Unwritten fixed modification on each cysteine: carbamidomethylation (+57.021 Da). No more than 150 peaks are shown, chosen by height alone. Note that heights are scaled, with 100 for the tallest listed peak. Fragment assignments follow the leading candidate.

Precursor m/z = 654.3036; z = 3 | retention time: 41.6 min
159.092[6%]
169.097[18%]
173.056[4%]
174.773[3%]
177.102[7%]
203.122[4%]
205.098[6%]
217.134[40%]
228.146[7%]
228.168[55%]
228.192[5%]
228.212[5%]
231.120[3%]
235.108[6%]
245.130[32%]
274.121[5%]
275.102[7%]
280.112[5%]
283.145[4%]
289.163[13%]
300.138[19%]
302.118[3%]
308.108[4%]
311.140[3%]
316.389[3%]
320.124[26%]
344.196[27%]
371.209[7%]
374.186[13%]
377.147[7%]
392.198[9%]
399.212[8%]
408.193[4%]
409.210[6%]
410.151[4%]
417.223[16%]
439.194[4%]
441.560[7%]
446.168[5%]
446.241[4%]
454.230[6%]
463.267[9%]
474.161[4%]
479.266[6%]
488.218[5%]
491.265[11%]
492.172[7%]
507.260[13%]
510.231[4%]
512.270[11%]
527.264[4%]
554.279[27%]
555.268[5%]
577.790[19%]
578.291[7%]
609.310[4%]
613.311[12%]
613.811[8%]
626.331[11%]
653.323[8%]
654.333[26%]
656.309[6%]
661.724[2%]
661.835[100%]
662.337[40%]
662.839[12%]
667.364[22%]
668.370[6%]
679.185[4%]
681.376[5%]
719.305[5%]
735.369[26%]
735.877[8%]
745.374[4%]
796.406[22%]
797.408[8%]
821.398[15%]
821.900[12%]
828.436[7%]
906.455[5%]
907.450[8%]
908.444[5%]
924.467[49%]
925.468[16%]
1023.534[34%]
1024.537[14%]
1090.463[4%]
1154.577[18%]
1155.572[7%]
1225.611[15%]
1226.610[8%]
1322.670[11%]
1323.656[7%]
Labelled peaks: 169.10 = int PA, 173.06 = b2, 177.10 = int GF-CO, 205.10 = int GF, 217.13 = int FP-CO, 245.13 = int FP, 289.16 = y3, 300.14 = int PAM, 302.12 = b3-H2O, 320.12 = b3, 377.15 = b4, 399.21 = y4-H2O, 417.22 = y4, 474.16 = b5-H2O, 488.22 = int MVQE, 492.17 = b5, 512.27 = y9^2, 527.26 = int PAMVQ, 554.28 = y5, 577.79 = y10^2, 578.29 = y10^2 13C, 613.31 = y11^2, 613.81 = y11^2 13C, 656.31 = int PAMVQE, 661.84 = y12^2, 662.34 = y12^2 13C, 662.84 = y12^2 13C2, 667.36 = y6, 668.37 = y6 13C, 735.37 = y13^2, 735.88 = y13^2 13C, 796.41 = y7, 797.41 = y7 13C, 821.40 = y15^2, 821.90 = y15^2 13C, 906.46 = y8-H2O, 924.47 = y8, 925.47 = y8 13C, 1023.53 = y9, 1024.54 = y9 13C, 1154.58 = y10, 1155.57 = y10 13C, 1225.61 = y11, 1226.61 = y11 13C, 1322.67 = y12
Shortlist: {"DGFGDFPAMVQELHQGGR": "99%"}
Chemical formula: C85H125N25O27S | Precursor mass error: -0.4 ppm | Intensity explained: 67% | Bond coverage: 14 of 17 | Source protein: Lysosomal alpha-glucosidase (GAA, F6W5W1) | Position in protein: 439-456 | Measured neutral mass: 1959.889 Da

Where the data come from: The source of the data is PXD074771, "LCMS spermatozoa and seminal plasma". Biological source: Equus caballus. Ejaculates separated into seminal plasma and sperm pellet; proteins digested and analysed by Vanquish nanoLC with Orbitrap Exploris 240 in DDA mode; Sequest HT search against horse UniProt proteome, 1% FDR. The sample: material: seminal plasma. Proteins were cut into peptides with trypsin. Tandem mass spectra were obtained by HCD.